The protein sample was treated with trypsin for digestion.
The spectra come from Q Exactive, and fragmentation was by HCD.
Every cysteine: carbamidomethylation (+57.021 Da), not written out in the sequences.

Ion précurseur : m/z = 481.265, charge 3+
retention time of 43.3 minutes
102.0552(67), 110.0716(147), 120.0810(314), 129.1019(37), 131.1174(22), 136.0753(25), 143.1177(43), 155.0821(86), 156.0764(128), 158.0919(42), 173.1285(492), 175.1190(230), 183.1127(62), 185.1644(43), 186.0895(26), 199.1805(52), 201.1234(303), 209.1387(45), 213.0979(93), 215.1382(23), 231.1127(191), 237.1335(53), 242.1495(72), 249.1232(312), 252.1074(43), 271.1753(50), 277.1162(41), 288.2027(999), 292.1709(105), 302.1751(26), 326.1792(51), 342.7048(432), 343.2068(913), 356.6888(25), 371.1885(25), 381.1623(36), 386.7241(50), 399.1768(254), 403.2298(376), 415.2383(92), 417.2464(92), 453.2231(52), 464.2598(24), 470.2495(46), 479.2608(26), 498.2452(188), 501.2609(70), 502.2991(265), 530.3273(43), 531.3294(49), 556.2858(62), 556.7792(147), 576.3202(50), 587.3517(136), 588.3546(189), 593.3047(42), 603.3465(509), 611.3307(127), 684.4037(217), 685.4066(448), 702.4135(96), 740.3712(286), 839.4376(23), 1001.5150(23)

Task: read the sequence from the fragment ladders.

For precursor m/z 481.265 and charge 3+: neutral mass 1440.773 Da.

y ions, from the C-terminus, starting at water plus a proton (19.018):
y1 175.1190: +156.1012 = R
y2 288.2027: +113.0837 = L/I
y3 403.2298: +115.0271 = D
y4 502.2991: +99.0693 = V
y5 603.3465: +101.0474 = T
y6 702.4135: +99.0670 = V
Beyond the last y ion, up to the whole peptide (MH+): 739.37 = an open gap

Beginning at a proton (1.007), read the b ions from the N-terminus:
b ion 399.1768: +398.1695 = an open gap
b ion 498.2452: +99.0684 = V
b ion 611.3307: +113.0855 = L/I
b ion 740.3712: +129.0405 = E
b ion 839.4376: +99.0664 = V

That gives (398.1695 Da)VLEVTVDLR; these steps do not settle the rest. Mass does not tell L from I, so L stands for either.

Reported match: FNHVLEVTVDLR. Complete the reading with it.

FNH weighs 398.170, for the gap of 398.1695.
Calculated mass 1440.773 Da; observed 1440.773 Da.

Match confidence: 99%
Matched peaks: {"102.0552": "imm E", "110.0716": "imm H", "120.0810": "imm F", "158.0919": "y1-NH3", "173.1285": "internal-VT-CO", "175.1190": "y1", "183.1127": "internal-VT-H2O", "201.1234": "internal-VT", "209.1387": "internal-HV-CO", "237.1335": "internal-HV", "252.1074": "internal-NH", "271.1753": "y2-NH3", "288.2027": "y2", "302.1751": "y5++", "342.7048": "y6-H2O++", "381.1623": "b3-H2O", "399.1768": "b3", "403.2298": "y3", "464.2598": "y8-NH3++", "470.2495": "a4", "479.2608": "internal-HVLE", "498.2452": "b4", "502.2991": "y4", "603.3465": "y5", "611.3307": "b5", "684.4037": "y6-H2O", "702.4135": "y6", "740.3712": "b6", "839.4376": "b7"}